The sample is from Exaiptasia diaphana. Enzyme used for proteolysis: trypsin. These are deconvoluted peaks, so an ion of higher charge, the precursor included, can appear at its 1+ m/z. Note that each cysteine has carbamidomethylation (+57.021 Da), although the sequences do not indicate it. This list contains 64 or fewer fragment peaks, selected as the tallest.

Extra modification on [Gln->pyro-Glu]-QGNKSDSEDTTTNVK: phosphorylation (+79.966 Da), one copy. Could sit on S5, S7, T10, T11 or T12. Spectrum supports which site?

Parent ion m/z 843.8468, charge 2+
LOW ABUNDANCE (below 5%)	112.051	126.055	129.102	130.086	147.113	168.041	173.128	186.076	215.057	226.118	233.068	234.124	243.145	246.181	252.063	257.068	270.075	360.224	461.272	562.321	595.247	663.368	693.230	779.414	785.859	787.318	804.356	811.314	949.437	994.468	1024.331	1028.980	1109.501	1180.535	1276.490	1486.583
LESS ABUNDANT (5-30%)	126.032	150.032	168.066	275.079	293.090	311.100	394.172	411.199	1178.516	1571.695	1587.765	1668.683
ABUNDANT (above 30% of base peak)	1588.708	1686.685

The modification sits at S5, so the peptide is [Gln->pyro-Glu]-QGNKS[Phospho]DSEDTTTNVK. Ion evidence (b6 at 693.230, y9 at 994.468 and y10 at 1109.501) fits S5, not S7. The ions y6 at 663.368, y9 at 994.468 and y10 at 1109.501 fit S5 and not T10. What is seen for y6 at 663.368, y9 at 994.468 and y10 at 1109.501 fits S5 and does not fit T11.

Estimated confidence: high, 99%
Matched peaks: 147.113 (y1); 246.181 (y2); 360.224 (y3); 461.272 (y4); 562.321 (y5); 663.368 (y6); 994.468 (y9); 1109.501 (y10); 1276.490 (y11); 411.199 (b4); 693.230 (b6); 1024.331 (b9); 129.102 (y1-18); 130.086 (y1-17); 1178.516 (y11-98); 394.172 (b4-17); 595.247 (b6-98); 1686.685 (prec)